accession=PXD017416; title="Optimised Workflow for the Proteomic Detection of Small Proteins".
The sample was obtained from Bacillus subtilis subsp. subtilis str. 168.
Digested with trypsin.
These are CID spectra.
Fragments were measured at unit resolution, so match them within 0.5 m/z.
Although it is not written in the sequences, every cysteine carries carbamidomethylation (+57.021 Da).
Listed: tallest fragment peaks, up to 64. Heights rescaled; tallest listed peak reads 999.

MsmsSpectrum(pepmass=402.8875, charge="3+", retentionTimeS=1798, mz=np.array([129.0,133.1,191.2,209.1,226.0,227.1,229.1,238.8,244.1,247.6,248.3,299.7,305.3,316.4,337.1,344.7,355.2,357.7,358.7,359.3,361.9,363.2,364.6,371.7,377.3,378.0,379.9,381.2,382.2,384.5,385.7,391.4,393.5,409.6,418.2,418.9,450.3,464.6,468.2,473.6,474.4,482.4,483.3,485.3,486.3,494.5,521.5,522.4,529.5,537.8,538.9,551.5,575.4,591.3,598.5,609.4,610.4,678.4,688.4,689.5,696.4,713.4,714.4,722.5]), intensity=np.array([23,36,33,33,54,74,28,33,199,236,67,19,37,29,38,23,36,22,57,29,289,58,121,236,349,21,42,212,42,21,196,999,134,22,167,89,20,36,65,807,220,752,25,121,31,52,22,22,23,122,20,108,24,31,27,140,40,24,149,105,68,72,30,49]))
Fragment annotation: 226.0 [b2-H2O]; 227.1 [b2-NH3]; 244.1 [b2]; 247.6 [y4++]; 305.3 [y5++]; 361.9 [y6++]; 363.2 [y3-H2O]; 364.6 [y9+++]; 381.2 [y3]; 382.2 [y3 isotope]; 418.2 [y7++]; 482.4 [y8++]; 485.3 [b4]; 486.3 [b4 isotope]; 609.4 [y5]; 610.4 [y5 isotope]; 713.4 [b6]; 714.4 [b6 isotope]; 722.5 [y6]
Peptide matches:
1. DQQILDLPHK, confident, 99%
Chemical formula: C53H87N15O17
Theoretical neutral mass: 1205.6404 Da
Error: +0.2 ppm
Species: Bacillus subtilis
Precursor neutral mass: 1205.641 Da
Peptide ends: one end was not made by the enzyme